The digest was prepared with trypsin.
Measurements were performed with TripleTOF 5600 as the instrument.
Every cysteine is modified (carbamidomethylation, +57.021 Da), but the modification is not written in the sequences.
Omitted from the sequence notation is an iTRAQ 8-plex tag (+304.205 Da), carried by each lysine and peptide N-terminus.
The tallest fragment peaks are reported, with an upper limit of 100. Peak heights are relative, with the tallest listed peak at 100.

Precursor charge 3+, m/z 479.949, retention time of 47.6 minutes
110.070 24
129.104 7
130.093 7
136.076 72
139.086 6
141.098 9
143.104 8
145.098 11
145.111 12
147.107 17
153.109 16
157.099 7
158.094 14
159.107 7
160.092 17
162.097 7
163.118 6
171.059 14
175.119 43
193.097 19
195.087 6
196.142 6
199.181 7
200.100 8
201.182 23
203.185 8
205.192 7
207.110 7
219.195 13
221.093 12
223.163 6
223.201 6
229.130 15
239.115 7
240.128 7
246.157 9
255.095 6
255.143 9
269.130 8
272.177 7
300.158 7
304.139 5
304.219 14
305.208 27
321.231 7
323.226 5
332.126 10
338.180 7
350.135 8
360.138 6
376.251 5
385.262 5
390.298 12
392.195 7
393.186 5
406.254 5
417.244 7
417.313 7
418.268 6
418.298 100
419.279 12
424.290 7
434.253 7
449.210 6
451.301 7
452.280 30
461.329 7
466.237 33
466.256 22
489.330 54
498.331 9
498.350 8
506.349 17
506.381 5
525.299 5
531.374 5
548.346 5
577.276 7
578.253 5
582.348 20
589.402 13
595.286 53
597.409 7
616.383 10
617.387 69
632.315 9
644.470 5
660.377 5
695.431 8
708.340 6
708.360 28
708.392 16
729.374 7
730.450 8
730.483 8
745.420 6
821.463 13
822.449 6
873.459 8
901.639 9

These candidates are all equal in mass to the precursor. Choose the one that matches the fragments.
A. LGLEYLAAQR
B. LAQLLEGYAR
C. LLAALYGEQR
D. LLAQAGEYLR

Best fit: B

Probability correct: 0.99
Fragment annotation: 175.119 [y1] | 246.157 [y2] | 466.237 [y4] | 595.286 [y5] | 708.360 [y6] | 821.463 [y7] | 418.298 [b1] | 489.330 [b2] | 617.387 [b3] | 730.483 [b4] | 158.094 [y1-NH3] | 229.130 [y2-NH3] | 392.195 [y3-NH3] | 449.210 [y4-NH3] | 577.276 [y5-H2O] | 578.253 [y5-NH3] | 466.256 [y8-H2O++] | 390.298 [a1] | 589.402 [a3] | 193.097 [int. GY-CO] | 221.093 [int. GY] | 300.158 [int. LEG] | 332.126 [int. EGY-H2O] | 350.135 [int. EGY] | 136.076 [imm Y]